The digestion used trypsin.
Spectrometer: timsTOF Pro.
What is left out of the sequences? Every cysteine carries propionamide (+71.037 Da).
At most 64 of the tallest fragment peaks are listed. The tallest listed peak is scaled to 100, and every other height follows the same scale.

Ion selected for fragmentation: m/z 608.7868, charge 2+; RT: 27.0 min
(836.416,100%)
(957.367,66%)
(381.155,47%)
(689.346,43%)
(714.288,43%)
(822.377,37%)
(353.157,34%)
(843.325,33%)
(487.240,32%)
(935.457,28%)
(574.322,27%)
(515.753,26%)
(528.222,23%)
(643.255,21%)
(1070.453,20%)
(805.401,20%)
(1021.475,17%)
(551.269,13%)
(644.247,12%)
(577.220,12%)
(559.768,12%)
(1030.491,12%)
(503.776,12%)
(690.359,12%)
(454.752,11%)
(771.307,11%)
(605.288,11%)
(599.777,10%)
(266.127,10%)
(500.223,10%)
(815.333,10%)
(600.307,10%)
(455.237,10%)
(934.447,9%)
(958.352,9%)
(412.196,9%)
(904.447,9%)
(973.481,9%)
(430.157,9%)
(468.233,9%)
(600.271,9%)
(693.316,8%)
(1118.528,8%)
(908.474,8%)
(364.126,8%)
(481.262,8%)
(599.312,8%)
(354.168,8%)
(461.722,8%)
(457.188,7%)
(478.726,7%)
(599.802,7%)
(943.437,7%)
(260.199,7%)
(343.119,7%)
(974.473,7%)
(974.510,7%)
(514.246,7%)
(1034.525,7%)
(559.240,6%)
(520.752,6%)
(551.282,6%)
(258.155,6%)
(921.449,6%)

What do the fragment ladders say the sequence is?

The precursor at m/z 608.7868, charge 2+, has a neutral mass of 1215.559 Da.

y series read C-terminus first; origin at water plus a proton (19.018):
y2 260.199: +241.181 = a mass that would fit K + L/I
y ion 574.322: +314.123 = a mass that would fit Q + W
y ion 689.346: +115.024 = D
y ion 836.416: +147.070 = F
y ion 973.481: +137.065 = H
y ion 1030.491: +57.010 = G
Delta mass, final y ion to intact peptide (MH+): 186.08 = a mass that would fit W, or A + D, or E + G

b ions read from the N-terminal end; the starting point is a proton (1.007):
b ion 381.155: +380.148 = residues left unassigned
b ion 528.222: +147.067 = F
b ion 643.255: +115.033 = D
b ion 714.288: +71.033 = A
b ion 843.325: +129.037 = E
b ion 957.367: +114.042 = N
b ion 1070.453: +113.086 = L/I
Last b ion to MH+ minus water: 128.10 = K

From these steps alone: <186.08>GHFDAENLK. I and L are not distinguished.

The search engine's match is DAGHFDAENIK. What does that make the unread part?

Gap 186.08 -> DA (186.064)
The whole peptide comes to 1215.552 Da, against 1215.559 measured.

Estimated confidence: 0.99
Matched peaks: 260.20 (y(2)), 266.13 (int. AGH), 353.16 (a(4)), 381.16 (b(4)), 430.16 (int. DAEN), 457.19 (int. GHFD), 478.73 (y(8)-NH3^2), 487.24 (y(8)^2), 500.22 (a(5)), 515.75 (y(9)^2), 528.22 (b(5)), 551.27 (y(10)^2), 574.32 (y(5)), 599.78 (prec-H2O^2), 600.27 (prec-NH3^2), 643.26 (b(6)), 689.35 (y(6)), 714.29 (b(7)), 815.33 (a(8)), 836.42 (y(7)), 843.33 (b(8)), 957.37 (b(9)), 973.48 (y(8)), 1030.49 (y(9)), 1070.45 (b(10))